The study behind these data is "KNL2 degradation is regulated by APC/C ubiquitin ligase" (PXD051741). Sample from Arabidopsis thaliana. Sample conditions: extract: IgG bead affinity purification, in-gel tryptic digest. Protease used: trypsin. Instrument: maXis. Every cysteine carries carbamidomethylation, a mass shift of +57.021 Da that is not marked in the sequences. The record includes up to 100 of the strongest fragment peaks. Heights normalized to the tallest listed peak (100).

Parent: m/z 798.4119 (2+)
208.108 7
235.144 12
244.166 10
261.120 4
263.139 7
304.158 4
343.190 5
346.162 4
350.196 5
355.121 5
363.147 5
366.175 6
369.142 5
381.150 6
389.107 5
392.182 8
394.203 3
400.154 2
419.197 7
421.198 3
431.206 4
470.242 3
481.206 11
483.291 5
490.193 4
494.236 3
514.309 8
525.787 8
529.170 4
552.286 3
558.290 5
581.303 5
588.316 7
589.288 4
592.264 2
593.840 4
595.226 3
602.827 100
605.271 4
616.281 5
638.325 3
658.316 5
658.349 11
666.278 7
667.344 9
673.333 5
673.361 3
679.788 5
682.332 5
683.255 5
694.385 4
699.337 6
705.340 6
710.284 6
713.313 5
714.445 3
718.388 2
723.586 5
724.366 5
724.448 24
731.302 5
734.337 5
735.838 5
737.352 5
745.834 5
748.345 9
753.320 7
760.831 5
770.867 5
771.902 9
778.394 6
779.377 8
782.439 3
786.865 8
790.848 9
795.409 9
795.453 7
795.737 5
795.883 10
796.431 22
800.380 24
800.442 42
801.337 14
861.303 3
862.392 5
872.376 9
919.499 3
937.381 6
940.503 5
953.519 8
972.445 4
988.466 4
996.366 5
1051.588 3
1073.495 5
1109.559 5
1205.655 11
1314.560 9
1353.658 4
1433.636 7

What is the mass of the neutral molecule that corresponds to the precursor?
1594.809 Da, which is the difference m/z − 1.00728 multiplied by 2.

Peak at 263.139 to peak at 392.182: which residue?
It works out to 129.043, which fits glutamate (E) (residue mass 129.043).

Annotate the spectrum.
{"y2": 244.166, "y4": 514.309, "y6": 724.448, "y9": 953.519, "y10^2+": 525.787, "y12^2+": 602.827, "y13^2+": 667.344, "b2": 263.139, "b3": 392.182, "b9": 872.376, "y13-H2O^2+": 658.349, "a2": 235.144, "internal PGPGG": 366.175, "internal PGPGGD": 481.206}

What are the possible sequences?
* YVEPGPGGDPIRNPK	99%

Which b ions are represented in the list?
b2, b3 and b9.

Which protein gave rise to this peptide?
Magnesium-chelatase subunit ChlH, chloroplastic (CHLH, Q9FNB0), residues 966 to 980 (not unique: other genes encoding it, 1).